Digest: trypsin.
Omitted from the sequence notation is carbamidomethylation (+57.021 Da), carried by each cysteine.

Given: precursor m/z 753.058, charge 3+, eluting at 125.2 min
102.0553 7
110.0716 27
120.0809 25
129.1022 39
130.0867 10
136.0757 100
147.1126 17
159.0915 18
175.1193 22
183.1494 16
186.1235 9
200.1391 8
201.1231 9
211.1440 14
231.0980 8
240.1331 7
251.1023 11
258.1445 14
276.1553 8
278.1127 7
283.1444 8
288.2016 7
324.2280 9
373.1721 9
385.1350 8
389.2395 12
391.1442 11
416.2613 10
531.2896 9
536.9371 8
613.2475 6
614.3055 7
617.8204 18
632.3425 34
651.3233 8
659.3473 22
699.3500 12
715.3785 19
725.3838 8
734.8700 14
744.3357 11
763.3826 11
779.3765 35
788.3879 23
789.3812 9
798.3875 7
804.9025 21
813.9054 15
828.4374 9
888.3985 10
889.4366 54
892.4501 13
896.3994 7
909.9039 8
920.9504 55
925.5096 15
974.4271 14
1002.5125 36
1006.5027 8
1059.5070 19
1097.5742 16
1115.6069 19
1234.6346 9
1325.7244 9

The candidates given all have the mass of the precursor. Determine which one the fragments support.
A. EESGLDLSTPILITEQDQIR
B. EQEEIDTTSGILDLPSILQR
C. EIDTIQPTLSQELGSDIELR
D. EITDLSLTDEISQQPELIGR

A, which is EESGLDLSTPILITEQDQIR. Matched b and y ion counts: 11 for A, 2 for B, 2 for C and 1 for D.

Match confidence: confident
Peaks accounted for: a1 (102.0553); y1 (175.1193); a2 (231.0980); internal SGL-H2O (240.1331); internal SGL (258.1445); y2 (288.2016); internal PIL (324.2280); internal SGLD (373.1721); b4-H2O (385.1350); y3 (416.2613); y4 (531.2896); b6-H2O (613.2475); y5 (659.3473); b7 (744.3357); y6 (788.3879); y7 (889.4366); y8 (1002.5125); y9-H2O (1097.5742); y9 (1115.6069); y11 (1325.7244)
Further peaks fit a co-eluting peptide: GKQEAHFSLVHYAGTVDYNIM[Oxidation]GWLEK, 4+, precursor 753.12. Ions: y1 (147.1126); b2 (186.1235); y2 (276.1553); y3 (389.2395); y5 (632.3425); b6 (651.3233); y6 (779.3765); b7 (798.3875); y8 (1006.5027); b11 (1234.6346)